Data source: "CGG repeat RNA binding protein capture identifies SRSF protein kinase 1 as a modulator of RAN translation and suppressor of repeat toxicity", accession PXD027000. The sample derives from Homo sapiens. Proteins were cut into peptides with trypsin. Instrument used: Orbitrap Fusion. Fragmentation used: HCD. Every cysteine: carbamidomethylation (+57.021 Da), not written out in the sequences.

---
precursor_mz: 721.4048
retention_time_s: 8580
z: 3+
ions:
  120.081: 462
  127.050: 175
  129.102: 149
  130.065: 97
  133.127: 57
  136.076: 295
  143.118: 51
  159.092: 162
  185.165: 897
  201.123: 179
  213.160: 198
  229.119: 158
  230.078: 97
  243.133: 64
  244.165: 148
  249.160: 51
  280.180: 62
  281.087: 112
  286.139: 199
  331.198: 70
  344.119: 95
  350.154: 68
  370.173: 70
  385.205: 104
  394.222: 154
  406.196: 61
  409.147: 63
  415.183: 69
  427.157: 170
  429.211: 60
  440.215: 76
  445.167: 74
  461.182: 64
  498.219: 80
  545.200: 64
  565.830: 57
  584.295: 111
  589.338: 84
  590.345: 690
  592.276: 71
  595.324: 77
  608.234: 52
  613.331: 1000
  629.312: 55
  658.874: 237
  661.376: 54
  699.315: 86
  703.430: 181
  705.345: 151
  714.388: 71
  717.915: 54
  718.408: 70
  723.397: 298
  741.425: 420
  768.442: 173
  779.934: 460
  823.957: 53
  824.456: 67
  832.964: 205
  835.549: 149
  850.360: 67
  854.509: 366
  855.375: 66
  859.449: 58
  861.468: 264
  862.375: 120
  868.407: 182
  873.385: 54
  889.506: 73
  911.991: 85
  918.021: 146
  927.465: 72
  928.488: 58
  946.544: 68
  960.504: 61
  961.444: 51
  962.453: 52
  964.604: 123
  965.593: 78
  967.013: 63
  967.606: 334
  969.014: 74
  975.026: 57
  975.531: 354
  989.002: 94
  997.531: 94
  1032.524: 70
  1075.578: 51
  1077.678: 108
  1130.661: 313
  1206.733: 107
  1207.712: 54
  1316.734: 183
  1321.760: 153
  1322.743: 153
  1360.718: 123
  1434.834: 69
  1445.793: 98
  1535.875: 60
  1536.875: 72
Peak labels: 280.180 is y2 +EK[+4.0251], 394.222 is y3 +N, 590.345 is y5 +PV, 703.430 is y6 +L, 835.549 is y7 +K[+4.0251], 1077.678 is y9 +LE, 1321.760 is y11 +DE, 661.376 is y11 2+, 1434.834 is y12 +L, 717.915 is y12 2+, 1535.875 is y13 +T, 768.442 is y13 2+, 832.964 is y14 2+ +E, 889.506 is y15 2+ +L, 918.021 is y16 2+ +G, 975.531 is y17 2+ +D, 213.160 is b2 +VI, 385.205 is b4 +DG, 133.127 is y1-H2O, 823.957 is y14-H2O 2+, 824.456 is y14-NH3 2+, 967.013 is y17-NH3 2+, 997.531 is b18-H2O 2+, 185.165 is a2, 286.139 is IDG internal, 415.183 is DGLE internal, 440.215 is PVNE internal, 1536.875 is y13 M+1
Best hit: VIDGLETLDELEK[+4.0251]LPVNEK[+4.0251]
Assignment confidence: very strong
Not ruled out: none in contention
Mods: a SILAC label on K13 and a SILAC label on K19
Theoretical neutral mass: 2161.1969 Da
Precursor mass error: -2.0 ppm
Explained intensity: 32%
Taxon: Homo sapiens
Neutral mass: 2161.193 Da